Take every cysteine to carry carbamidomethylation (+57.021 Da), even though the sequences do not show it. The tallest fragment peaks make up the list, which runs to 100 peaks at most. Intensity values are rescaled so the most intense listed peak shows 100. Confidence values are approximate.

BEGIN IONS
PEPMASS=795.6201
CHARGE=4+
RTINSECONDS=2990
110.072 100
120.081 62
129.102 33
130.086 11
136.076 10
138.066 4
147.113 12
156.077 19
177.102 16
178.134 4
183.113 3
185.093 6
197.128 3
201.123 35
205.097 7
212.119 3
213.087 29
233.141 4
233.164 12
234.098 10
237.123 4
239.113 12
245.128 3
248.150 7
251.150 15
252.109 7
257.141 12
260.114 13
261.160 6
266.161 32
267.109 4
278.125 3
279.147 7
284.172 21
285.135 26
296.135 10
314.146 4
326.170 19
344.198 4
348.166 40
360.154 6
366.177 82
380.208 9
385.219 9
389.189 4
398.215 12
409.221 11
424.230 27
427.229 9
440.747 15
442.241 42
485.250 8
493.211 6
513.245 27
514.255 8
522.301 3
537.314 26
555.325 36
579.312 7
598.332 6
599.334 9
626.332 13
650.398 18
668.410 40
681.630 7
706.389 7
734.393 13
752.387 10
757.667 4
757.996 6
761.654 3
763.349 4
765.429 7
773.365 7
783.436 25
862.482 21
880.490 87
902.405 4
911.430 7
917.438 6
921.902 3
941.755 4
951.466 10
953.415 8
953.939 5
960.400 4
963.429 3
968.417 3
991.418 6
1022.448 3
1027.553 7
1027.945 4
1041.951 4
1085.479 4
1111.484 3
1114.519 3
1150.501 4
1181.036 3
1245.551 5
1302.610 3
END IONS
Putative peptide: LHFLM[+15.9949]ECNHEYKGFLGCFPDIIGTHK [0.90]
Elemental formula: C144H211N37O39S3 | Precursor mass error: -9.9 ppm | Backbone bonds with an ion: 11 of 25 | Protein match: Sorting nexin-9 (SNX9, Q9Y5X1) | Residues: 486-511 | Species: Homo sapiens | Precursor neutral mass: 3178.451 Da
Annotation: 110.072 = imm H; 880.490 = y8; 120.081 = imm F; 442.241 = y4; 668.410 = y6; 555.325 = y5; 129.102 = y1-H2O; 266.161 = y2-H2O; 213.087 = internal PD; 424.230 = y4-H2O; 285.135 = internal HF; 537.314 = y5-H2O; 783.436 = y7; 284.172 = y2; 862.482 = y8-H2O; 326.170 = internal PDI; 650.398 = y6-H2O; 177.102 = internal GF-CO; 251.150 = b2; 440.747 = y8(2+); 257.141 = internal HF-CO; 147.113 = y1; 398.215 = b3; 233.164 = internal FL-CO; 239.113 = internal TH; 409.221 = internal IGTH; 130.086 = y1-NH3; 136.076 = imm Y; 296.135 = internal GTH; 385.219 = y3; 380.208 = b3-H2O; 765.429 = y7-H2O; 1027.553 = y9; 205.097 = internal GF; 252.109 = internal NH; 261.160 = internal FL; 360.154 = internal FPD; 185.093 = internal PD-CO; 233.141 = b2-H2O; 267.109 = internal HE; 1150.501 = b18(2+); 278.125 = internal GTH-H2O; 245.128 = internal FP

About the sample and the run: The specimen is from Homo sapiens. Fragmentation | HCD.